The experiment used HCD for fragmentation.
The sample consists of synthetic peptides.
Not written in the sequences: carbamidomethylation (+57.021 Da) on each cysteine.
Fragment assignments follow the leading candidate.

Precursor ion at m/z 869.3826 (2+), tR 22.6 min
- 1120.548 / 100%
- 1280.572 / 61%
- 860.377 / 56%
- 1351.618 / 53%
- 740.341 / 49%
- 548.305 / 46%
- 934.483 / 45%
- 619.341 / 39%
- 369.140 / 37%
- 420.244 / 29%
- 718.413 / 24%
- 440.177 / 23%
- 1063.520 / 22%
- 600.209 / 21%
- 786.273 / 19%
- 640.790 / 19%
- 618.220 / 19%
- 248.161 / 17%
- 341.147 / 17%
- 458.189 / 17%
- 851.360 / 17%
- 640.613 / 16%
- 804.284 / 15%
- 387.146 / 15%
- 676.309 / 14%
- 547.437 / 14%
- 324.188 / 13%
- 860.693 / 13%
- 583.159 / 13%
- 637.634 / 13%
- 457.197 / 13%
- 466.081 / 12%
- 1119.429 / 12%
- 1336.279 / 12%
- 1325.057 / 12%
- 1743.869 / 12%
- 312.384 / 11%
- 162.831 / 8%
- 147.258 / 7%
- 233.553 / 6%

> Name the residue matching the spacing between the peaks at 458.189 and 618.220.
With a residue mass of 160.031, cysteine (C) with carbamidomethylation matches the gap of 160.031.

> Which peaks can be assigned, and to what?
y2 248.161
y4 420.244
y6 548.305
y7 619.341
y8 718.413
y10 934.483
y11 1063.520
y12 1120.548
y13 1280.572
y13^2 640.790
y14 1351.618
y14^2 676.309
y16^2 740.341
b4 387.146
b5 458.189
b6 618.220
b8 804.284
b11 1119.429
b4-H2O 369.140
b5-H2O 440.177
b6-H2O 600.209
b8-H2O 786.273
prec-H2O^2 860.377

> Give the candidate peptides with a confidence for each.
EEGAACGESEVAGATATK
Probability correct: 99%

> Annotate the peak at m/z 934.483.
The peak at m/z 934.483 is y10: the last 10 residues (SEVAGATATK), charge 1+.